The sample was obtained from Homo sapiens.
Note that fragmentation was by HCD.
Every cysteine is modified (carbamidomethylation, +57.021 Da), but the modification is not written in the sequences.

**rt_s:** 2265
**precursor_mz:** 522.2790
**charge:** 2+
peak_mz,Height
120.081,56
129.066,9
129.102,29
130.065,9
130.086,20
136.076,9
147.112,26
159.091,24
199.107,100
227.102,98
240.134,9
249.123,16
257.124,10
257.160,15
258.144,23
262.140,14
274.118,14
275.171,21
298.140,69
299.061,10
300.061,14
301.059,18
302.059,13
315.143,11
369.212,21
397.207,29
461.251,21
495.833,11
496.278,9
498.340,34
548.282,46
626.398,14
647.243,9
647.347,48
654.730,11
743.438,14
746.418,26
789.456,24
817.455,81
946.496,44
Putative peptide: PEAVVSWQK [high]
PTMs: none | Calculated monoisotopic mass: 1042.5447 Da | Precursor error: -1.2 ppm | Explained intensity: 72% | Backbone bonds with an ion: 8 of 8 | Order taken from the database: none
Ions assigned: 199.107: a2; 227.102: b2; 817.455: y7; 298.140: b3; 647.347: y5; 548.282: y4; 946.496: y8; 129.102: y1-H2O; 397.207: b4; 746.418: y6; 147.112: y1; 159.091: imm. W; 258.144: y2-NH3; 369.212: a4; 461.251: y3; 275.171: y2; 130.086: y1-NH3; 257.160: y2-H2O; 274.118: internal-SW; 315.143: internal-WQ; 496.278: b5